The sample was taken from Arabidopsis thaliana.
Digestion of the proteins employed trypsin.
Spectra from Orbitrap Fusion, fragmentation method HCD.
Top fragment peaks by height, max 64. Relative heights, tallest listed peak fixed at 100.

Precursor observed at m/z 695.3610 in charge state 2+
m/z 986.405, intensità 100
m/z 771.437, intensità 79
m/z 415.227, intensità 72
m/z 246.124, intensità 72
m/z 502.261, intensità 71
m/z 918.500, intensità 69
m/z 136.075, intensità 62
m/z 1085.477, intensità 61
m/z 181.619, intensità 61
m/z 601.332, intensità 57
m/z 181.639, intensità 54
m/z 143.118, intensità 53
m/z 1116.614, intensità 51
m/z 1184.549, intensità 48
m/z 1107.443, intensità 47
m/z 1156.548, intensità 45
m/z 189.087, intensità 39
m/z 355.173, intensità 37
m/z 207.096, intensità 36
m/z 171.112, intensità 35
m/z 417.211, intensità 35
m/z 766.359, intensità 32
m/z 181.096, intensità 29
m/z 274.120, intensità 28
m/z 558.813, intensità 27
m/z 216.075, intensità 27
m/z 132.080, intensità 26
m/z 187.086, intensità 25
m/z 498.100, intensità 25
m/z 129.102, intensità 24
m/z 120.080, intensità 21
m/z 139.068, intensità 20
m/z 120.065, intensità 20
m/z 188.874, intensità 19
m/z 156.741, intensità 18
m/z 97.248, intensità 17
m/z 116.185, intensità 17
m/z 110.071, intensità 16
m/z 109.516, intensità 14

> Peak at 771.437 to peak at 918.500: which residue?
A difference of 147.063 is observed; it matches phenylalanine (F), residue mass 147.068.

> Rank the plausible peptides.
SWPTFAVVSPNGK, 99%

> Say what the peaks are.
415.227 (y4); 502.261 (y5); 601.332 (y6); 771.437 (y8); 918.500 (y9); 1116.614 (y11); 558.813 (y11²⁺); 274.120 (b2); 129.102 (y1-H2O); 246.124 (a2); 417.211 (int PTFA); 120.080 (imm F)

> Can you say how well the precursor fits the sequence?
With a calculated m/z of 695.3617, the error comes to -1.0 ppm.

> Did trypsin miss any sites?
There are none.

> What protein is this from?
Protein SUPPRESSOR OF QUENCHING 1, chloroplastic (SOQ1, Q8VZ10), residues 501 to 513; it is shared, with other genes numbering 4.

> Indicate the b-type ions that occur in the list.
b2.